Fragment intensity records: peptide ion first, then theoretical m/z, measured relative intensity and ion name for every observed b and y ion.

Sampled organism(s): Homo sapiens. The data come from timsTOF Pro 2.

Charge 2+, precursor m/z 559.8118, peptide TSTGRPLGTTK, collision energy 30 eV
406.230 388 y4+
503.257 999 b5+
616.366 194 y6+
713.394 417 b7+
770.416 208 b8+
829.489 431 y8+
871.463 388 b9+
930.537 331 y9+
972.511 208 b10+
1017.569 309 y10+

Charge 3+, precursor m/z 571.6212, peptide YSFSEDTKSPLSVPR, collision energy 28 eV
251.103 392 b2+
272.172 354 y2+
334.708 425 y6++
458.272 272 y4+
485.203 186 b4+
492.795 167 y9++
550.309 253 y10++
571.356 282 y5+
614.830 320 y11++
628.296 249 b11++
658.346 440 y12++
668.409 287 y6+
731.880 268 y13++
755.441 191 y7+
775.396 999 y14++
830.320 291 b7+
883.536 186 y8+
958.415 272 b8+
984.584 268 y9+
1045.447 220 b9+
1099.611 163 y10+
1342.616 134 b12+

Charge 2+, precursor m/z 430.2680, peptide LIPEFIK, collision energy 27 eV
260.197 163 y2+
407.265 260 y3+
536.308 249 y4+
600.339 113 b5+
633.361 999 y5+
746.445 104 y6+

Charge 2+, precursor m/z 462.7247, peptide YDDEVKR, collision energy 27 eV
279.098 73 b2+
303.214 127 y2+
394.124 114 b3+
402.282 191 y3+
523.167 51 b4+
531.325 338 y4+
622.235 50 b5+
646.352 533 y5+
750.330 40 b6+
761.379 999 y6+

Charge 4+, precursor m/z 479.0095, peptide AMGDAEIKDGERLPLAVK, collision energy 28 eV
430.302 407 y4+
446.170 495 b5+
613.367 495 y11++
640.439 514 y6+
669.909 999 y12++
734.430 747 y13++
769.949 504 y14++
798.906 650 b15++
834.425 562 b16++
855.973 562 y16++

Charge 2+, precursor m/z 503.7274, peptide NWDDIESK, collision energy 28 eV
234.145 87 y2+
301.130 136 b2+
363.187 88 y3+
416.156 32 b3+
476.271 150 y4+
531.183 82 b4+
591.298 319 y5+
706.325 999 y6+
860.342 84 b7+
892.405 152 y7+

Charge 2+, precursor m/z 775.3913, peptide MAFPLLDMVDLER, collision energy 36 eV
350.153 999 b3+
417.246 999 y3+
447.206 848 b4+
532.273 616 y4+
560.290 862 b5+
631.341 465 y5+
673.374 931 b6+
762.381 602 y6+
877.408 329 y7+
990.492 821 y8+
1103.577 643 y9+
1133.537 657 b10+
1200.629 780 y10+
1347.698 561 y11+

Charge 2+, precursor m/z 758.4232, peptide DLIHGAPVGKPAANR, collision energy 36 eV
229.118 999 b2+
479.261 866 b4+
528.289 266 y5+
607.320 932 b6+
713.405 500 y7+
812.474 233 y8+
860.462 633 b9+
909.526 477 y9+
980.564 266 y10+
988.557 133 b10+
1037.585 599 y11+
1174.644 577 y12+

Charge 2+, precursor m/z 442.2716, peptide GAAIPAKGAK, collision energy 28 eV
200.103 4 b3+
275.171 42 y3+
313.187 33 b4+
403.266 96 y4+
410.240 33 b5+
474.303 81 y5+
571.356 999 y6+
609.372 25 b7+
666.393 11 b8+
684.440 84 y7+
737.430 27 b9+
755.477 93 y8+

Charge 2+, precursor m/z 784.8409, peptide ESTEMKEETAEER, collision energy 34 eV
433.204 865 y3+
504.241 805 y4+
578.213 537 b5+
605.289 999 y5+
863.374 805 y7+
991.469 760 y8+
1265.520 805 b11+

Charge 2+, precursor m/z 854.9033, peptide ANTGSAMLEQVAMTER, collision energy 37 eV
405.209 626 y3+
502.226 636 b6+
536.250 919 y4+
607.287 939 y5+
633.266 939 b7+
706.355 848 y6+
746.350 797 b8+
834.414 646 y7+
875.393 484 b9+
963.456 848 y8+
1003.451 646 b10+
1076.541 757 y9+
1102.520 545 b11+
1173.557 757 b12+
1207.581 999 y10+
1278.618 323 y11+
1304.597 242 b13+
1365.650 212 y12+
1422.672 151 y13+
1534.688 474 b15+

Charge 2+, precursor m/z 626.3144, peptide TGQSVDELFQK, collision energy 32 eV
275.171 75 y2+
287.135 511 b3+
374.167 426 b4+
422.240 358 y3+
473.235 116 b5+
535.324 262 y4+
588.262 300 b6+
664.366 474 y5+
717.305 157 b7+
779.393 999 y6+
830.389 123 b8+
878.462 290 y7+
965.494 801 y8+
977.457 341 b9+
1093.552 143 y9+
1105.516 126 b10+
1150.574 310 y10+

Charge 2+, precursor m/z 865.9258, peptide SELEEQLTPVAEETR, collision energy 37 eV
217.082 235 b2+
276.167 141 y2+
330.166 215 b3+
405.209 114 y3+
459.209 192 b4+
534.252 256 y4+
588.251 262 b5+
605.289 528 y5+
704.357 148 y6+
716.310 289 b6+
801.410 999 y7+
829.394 383 b7+
902.458 528 y8+
930.441 656 b8+
1015.542 232 y9+
1126.563 205 b10+
1143.600 172 y10+
1197.600 34 b11+
1272.643 151 y11+
1326.642 37 b12+
1401.686 74 y12+
1455.685 151 b13+

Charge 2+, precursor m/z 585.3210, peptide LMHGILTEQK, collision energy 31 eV
275.171 999 y2+
382.191 333 b3+
404.214 455 y3+
439.212 341 b4+
505.262 439 y4+
552.296 894 b5+
618.346 528 y5+
665.380 333 b6+
731.430 699 y6+
766.428 268 b7+
788.451 755 y7+
895.471 284 b8+
925.510 471 y8+
1023.529 455 b9+
1056.551 390 y9+